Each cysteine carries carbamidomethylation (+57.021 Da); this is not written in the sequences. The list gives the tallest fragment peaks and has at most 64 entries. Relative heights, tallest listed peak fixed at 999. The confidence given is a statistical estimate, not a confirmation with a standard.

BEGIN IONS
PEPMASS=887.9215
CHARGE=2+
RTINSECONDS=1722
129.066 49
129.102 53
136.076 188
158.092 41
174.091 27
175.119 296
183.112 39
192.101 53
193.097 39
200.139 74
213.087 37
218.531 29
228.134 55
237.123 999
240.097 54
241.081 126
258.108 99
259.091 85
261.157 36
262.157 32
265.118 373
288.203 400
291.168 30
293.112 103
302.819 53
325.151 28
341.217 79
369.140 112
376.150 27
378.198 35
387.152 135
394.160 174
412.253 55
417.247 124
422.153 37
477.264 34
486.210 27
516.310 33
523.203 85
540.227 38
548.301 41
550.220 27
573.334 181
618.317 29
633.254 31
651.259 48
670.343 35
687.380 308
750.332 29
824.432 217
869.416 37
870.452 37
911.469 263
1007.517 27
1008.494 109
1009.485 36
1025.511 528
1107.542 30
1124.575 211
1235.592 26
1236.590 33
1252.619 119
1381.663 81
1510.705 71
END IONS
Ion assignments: 237.123 is a2, 1025.511 is y9, 288.203 is y2, 265.118 is b2, 687.380 is y6, 175.119 is y1, 911.469 is y8, 824.432 is y7, 1124.575 is y10, 136.076 is immonium Y, 573.334 is y5, 394.160 is b3, 387.152 is int EEQ, 241.081 is int EE-H2O, 417.247 is y3, 1252.619 is y11, 369.140 is int EEQ-H2O, 1008.494 is y9-NH3, 293.112 is int YE, 258.108 is int EQ, 523.203 is b4, 259.091 is int EE, 1381.663 is y12, 200.139 is int QV-CO, 1510.705 is y13, 228.134 is int QV, 240.097 is int EQ-H2O, 651.259 is b5, 158.092 is y1-NH3, 422.153 is int YEE, 670.343 is y6-NH3, 516.310 is y4, 1236.590 is y11-NH3 M+1, 633.254 is b5-H2O, 1107.542 is y10-NH3, 618.317 is y11-NH3++, 750.332 is b6, 376.150 is b3-H2O, 1007.517 is y9-H2O, 1235.592 is y11-NH3
Ranking:
  TYEEQVNSHNGVEIR - confident, 99%
Molecular formula: C74H115N23O28; Theoretical neutral mass: 1773.8282 Da; Precursor error: +0.1 ppm; Intensity explained: 86%; Cleavages seen: 13 of 14; Protein match: Phosphoribosylformylglycinamidine synthase (purL, B4EZW3); Location: 390-404; Precursor neutral mass: 1773.828 Da

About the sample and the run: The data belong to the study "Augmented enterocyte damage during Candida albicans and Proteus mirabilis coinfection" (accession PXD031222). Species in the dataset: Candida albicans and Proteus mirabilis HI4320. Recorded for this sample: strain: HI4320; medium: KBM cell culture medium; treatment: none (unconditioned medium); time: 5 h. Protease used: trypsin. Source instrument: Q Exactive HF.